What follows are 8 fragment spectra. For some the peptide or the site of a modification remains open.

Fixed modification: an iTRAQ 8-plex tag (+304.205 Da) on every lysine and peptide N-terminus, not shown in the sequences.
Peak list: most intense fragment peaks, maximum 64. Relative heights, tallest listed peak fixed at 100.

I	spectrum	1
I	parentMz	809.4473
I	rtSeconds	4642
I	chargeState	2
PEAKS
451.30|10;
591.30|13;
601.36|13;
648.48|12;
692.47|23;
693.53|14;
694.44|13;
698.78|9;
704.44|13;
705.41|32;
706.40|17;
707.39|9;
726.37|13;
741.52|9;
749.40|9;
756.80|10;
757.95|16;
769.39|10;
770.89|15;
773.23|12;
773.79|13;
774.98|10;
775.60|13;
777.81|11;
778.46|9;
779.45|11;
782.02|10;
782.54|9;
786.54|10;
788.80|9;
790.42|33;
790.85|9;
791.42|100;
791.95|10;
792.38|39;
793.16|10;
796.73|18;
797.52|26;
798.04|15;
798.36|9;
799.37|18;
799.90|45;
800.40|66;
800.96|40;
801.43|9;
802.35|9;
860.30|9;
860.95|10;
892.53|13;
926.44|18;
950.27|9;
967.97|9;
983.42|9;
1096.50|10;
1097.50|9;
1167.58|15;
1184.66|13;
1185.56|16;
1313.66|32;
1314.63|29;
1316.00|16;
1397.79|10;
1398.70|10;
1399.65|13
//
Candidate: EYEAEGIAK
Match probability: 99%
Fragment matches: y1 451.30; y4 692.47; b3 726.37; b4-H2O 779.45; b4 797.52; precursor-H2O²⁺ 800.40; y6 892.53; b5 926.44; b6 983.42; b7 1096.50; b7 iso1 1097.50; b8 1167.58; y8 1184.66

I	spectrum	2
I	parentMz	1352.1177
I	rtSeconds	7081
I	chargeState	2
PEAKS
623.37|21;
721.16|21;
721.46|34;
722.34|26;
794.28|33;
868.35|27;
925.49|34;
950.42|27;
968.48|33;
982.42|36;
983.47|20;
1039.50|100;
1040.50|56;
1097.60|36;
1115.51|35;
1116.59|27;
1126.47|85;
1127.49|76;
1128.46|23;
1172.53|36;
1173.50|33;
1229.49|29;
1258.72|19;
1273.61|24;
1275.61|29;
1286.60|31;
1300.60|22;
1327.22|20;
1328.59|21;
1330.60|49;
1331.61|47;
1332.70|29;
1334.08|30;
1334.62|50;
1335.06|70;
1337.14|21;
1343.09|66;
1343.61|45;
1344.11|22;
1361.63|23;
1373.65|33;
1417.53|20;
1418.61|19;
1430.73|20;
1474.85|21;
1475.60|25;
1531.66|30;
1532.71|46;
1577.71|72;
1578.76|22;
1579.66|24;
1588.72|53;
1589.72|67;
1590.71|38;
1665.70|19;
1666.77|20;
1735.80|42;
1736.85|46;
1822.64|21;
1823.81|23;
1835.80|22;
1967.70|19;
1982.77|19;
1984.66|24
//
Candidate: GGGFGGGSSFGGGSGFSGGGFGGGGFGGGR
Match probability: 99%
Fragment matches: b4 623.37; y9 721.46; b7 794.28; y10 or y21²⁺ 868.35; y11 925.49; b9-H2O 950.42; b9 968.48; y12 982.42; y12 iso1 983.47; y13 1039.50; y13 iso1 1040.50; b10-H2O 1097.60; b10 1115.51; b10 iso1 1116.59; y14 1126.47; y14 iso1 1127.49; b11 1172.53; b11 iso1 1173.50; b12 1229.49; y15 1273.61; b13 1286.60; y16 1330.60; y16 iso1 1331.61; precursor-H2O²⁺ 1343.09; b14 1373.65; y17 1417.53; y17 iso1 1418.61; b15 1430.73; y18 1474.85; y19 1531.66; b16 1577.71; b16 iso1 1578.76; y20 1588.72; y21 1735.80; y21 iso1 1736.85; y22 1822.64; y22 iso1 1823.81; b20 1835.80; b21 1982.77

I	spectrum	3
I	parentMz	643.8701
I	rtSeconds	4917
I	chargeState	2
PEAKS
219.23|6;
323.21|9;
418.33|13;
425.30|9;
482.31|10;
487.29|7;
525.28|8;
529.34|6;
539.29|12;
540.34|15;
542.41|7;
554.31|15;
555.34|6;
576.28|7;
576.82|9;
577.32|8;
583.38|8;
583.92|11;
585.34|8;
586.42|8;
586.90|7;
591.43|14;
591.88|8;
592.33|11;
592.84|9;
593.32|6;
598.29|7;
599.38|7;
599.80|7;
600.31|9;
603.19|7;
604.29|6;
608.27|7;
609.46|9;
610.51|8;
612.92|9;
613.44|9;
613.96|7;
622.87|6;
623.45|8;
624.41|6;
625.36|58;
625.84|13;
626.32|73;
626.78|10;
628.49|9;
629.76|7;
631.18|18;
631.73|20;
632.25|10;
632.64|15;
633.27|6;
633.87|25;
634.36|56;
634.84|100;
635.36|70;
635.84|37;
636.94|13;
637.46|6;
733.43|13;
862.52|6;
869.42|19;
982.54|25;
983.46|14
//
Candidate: LSLDELHR
Match probability: 80%
Fragment matches: b1 418.33; y3 425.30; b2-H2O 487.29; y4 554.31; y4 iso1 555.34; b3-H2O 600.31; precursor-H2O²⁺ 634.84; b4 733.43; b5 862.52; y7 869.42

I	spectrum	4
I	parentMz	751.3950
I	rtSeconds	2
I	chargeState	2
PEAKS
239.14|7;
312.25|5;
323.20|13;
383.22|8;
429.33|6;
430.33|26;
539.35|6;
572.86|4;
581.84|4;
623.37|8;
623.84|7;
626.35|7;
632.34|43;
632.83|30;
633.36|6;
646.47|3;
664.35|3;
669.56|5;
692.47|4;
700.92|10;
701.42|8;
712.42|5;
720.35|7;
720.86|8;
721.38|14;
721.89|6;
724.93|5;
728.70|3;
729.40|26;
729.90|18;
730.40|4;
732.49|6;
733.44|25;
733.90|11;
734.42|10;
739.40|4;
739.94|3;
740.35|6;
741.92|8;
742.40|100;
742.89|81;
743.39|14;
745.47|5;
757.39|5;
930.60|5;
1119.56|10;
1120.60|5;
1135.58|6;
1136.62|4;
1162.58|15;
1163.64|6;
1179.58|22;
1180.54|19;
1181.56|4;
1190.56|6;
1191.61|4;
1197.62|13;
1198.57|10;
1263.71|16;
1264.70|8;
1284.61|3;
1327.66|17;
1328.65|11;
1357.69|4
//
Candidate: THTTMSGVAHR
Match probability: 80%
Fragment matches: y2 312.25; y3 383.22; y5 539.35; y7-H2O 739.40; y7-NH3 740.35; precursor-H2O²⁺ 742.40; b4 745.47; y7 757.39; b8 1119.56; b8 iso1 1120.60; a9 1162.58; b9 1190.56; b9 iso1 1191.61; b10 1327.66; b10 iso1 1328.65

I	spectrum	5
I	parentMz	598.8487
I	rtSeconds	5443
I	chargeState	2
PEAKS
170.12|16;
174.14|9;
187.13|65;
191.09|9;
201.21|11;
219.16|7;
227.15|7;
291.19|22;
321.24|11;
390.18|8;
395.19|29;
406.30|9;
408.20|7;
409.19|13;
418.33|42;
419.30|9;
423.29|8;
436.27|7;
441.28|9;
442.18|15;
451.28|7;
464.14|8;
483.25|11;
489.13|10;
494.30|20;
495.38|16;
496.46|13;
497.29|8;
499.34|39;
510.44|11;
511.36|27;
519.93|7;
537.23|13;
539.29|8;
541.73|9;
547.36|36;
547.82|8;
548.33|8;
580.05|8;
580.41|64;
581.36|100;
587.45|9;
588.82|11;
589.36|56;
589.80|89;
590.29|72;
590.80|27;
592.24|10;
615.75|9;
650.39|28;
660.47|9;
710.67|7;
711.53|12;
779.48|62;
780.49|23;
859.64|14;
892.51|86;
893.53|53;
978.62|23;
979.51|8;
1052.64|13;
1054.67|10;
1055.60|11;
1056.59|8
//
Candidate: LELAQYR
Match probability: 25%
Fragment matches: y6²⁺ or a1 390.18; b1 418.33; b1 iso1 419.30; y4 537.23; b2 547.36; precursor-H2O²⁺ 589.80; y5 650.39; b3 660.47; y6 779.48; y6 iso1 780.49; b5 859.64

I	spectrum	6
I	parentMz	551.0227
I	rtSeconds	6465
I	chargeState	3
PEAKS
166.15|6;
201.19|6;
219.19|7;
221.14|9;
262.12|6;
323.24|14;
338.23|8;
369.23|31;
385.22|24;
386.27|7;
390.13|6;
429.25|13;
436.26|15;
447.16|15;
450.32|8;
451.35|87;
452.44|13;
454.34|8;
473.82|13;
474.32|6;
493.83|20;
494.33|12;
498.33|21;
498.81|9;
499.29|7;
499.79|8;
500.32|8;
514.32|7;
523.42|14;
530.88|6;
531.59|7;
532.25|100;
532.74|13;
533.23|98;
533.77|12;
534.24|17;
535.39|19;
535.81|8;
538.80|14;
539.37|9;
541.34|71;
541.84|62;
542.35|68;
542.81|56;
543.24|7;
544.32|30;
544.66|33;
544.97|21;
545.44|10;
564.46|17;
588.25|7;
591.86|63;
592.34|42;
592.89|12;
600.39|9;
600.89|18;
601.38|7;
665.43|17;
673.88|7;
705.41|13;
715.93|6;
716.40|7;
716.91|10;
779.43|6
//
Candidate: VSTLPAITLK
Match probability: 90%
Fragment matches: y1 451.35; y1 iso1 452.44; y6²⁺ 473.82; b7²⁺ 493.83; b8-H2O²⁺ 535.39; b8²⁺ 544.32; y2 564.46; b9-H2O²⁺ 591.86; b3 592.34; b9²⁺ 600.89; y3 665.43; b4 705.41

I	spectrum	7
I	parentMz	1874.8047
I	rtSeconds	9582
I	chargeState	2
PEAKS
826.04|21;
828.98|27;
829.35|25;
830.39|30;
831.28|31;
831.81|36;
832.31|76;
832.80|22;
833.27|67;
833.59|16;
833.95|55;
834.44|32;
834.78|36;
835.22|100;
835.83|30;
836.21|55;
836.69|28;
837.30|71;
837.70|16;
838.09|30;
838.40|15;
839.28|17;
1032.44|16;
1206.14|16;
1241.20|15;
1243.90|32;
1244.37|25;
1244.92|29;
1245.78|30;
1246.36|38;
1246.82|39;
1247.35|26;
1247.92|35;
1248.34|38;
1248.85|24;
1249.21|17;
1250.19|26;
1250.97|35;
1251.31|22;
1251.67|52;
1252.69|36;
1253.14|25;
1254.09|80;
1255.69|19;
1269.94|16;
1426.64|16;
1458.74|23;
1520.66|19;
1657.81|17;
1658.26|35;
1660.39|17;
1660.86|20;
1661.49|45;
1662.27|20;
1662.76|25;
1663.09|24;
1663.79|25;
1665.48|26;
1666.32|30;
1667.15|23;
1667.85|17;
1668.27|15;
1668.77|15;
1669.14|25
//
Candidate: no peptide assigned

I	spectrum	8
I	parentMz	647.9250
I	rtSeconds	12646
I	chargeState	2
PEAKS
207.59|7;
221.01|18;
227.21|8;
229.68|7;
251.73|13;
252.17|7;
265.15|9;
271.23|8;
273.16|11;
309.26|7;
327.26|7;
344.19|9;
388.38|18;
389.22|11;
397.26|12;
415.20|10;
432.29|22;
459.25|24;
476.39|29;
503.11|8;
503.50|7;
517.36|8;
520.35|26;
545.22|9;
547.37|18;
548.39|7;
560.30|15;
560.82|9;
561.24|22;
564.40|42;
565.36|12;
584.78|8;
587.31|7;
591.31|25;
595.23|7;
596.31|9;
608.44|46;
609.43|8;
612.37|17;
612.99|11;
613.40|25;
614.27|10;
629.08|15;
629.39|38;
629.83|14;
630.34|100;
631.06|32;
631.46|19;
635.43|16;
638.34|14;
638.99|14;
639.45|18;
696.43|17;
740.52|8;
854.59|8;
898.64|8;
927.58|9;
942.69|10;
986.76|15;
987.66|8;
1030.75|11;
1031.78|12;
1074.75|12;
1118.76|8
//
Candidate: no confident match

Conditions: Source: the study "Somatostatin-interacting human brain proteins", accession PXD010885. Sample: Homo sapiens. Affinity capture interactome study identifying human brain proteins that bind somatostatin. Biotinylated SST28, SST14 and a truncated control peptide (SST14Δ7–10) were used as baits on streptavidin beads with frontal lobe extracts from three non-dementia brains; eluates were iTRAQ 8-plex labelled and pooled for relative quantitation. Conditions of this sample: material: brain frontal lobe extract; clinical group: non-dementia postmortem; extract: streptavidin affinity capture eluate with biotinylated somatostatin peptide baits; mixed baits: SST28, SST14, SST14Δ7–10 control. Protease for the digest: trypsin. Note that the data were acquired on Orbitrap Fusion ETD with CID fragmentation. MS2 resolution: low (0.5 m/z tolerance).